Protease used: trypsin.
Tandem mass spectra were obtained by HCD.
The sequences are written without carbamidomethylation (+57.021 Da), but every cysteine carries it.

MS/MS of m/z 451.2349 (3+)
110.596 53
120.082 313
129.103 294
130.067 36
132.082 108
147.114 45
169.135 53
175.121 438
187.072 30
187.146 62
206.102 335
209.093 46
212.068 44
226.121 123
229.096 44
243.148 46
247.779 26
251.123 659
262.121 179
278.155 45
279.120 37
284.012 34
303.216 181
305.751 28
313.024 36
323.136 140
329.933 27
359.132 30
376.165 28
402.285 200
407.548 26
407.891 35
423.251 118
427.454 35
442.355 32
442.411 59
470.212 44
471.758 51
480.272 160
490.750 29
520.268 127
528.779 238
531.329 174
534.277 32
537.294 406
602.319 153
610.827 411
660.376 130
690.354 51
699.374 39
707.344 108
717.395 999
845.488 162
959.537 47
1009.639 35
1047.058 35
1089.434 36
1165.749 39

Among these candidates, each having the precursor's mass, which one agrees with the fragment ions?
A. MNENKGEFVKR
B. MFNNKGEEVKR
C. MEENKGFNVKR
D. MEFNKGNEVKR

The peptide is MFNNKGEEVKR (B).

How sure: 99%
Interpreted peaks: 717.40 (y6) | 251.12 (a2) | 175.12 (y1) | 610.83 (y10^2) | 537.29 (y9^2) | 120.08 (F immonium) | 528.78 (y9-17^2) | 402.29 (y3) | 303.22 (y2) | 262.12 (internal-FN) | 531.33 (y4) | 845.49 (y7) | 480.27 (y8^2) | 602.32 (y10-17^2) | 660.38 (y5) | 423.25 (y7^2) | 471.76 (y8-17^2) | 959.54 (y8) | 243.15 (internal-NK) | 229.10 (internal-NN) | 279.12 (b2) | 187.07 (internal-GE) | 376.17 (internal-FNN)